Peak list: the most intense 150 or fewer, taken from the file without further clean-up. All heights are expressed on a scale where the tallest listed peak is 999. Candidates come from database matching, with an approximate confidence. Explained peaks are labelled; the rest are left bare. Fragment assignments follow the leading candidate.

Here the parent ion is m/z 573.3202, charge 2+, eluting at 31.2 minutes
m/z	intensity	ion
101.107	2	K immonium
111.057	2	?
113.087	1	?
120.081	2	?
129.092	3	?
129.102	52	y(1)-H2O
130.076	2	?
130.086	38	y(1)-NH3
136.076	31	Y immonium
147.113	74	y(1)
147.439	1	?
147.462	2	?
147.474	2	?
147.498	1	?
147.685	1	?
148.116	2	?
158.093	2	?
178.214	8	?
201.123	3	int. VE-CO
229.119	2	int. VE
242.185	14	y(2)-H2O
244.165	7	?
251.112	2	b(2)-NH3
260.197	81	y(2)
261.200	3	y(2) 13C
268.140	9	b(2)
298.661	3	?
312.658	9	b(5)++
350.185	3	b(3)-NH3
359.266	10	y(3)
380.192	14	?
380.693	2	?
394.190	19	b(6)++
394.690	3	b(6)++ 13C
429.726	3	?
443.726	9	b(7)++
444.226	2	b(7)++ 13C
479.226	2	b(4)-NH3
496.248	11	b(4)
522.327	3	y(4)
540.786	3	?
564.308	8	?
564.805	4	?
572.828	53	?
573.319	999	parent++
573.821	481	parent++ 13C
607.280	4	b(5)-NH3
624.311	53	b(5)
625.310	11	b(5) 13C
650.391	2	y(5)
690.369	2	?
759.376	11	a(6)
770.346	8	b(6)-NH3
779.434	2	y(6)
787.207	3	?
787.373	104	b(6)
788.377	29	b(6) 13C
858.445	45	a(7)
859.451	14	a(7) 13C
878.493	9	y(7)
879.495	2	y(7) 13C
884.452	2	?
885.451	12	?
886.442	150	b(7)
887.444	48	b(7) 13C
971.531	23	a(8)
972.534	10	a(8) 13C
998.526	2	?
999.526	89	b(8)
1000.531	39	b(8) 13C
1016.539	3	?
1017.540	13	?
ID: (-17.03)-QRVEQYVLK
Est. probability: 0.99
Formula: C52H84N14O15
Calculated mass: 1144.6241 Da
Bonds covered: 7 of 8
Measured neutral mass: 1144.626 Da

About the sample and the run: Sample conditions: run type: standard; material: synthetic tryptic peptide pool. Acquisition: HCD on Orbitrap Fusion ETD. Sample: chemically synthesised peptides.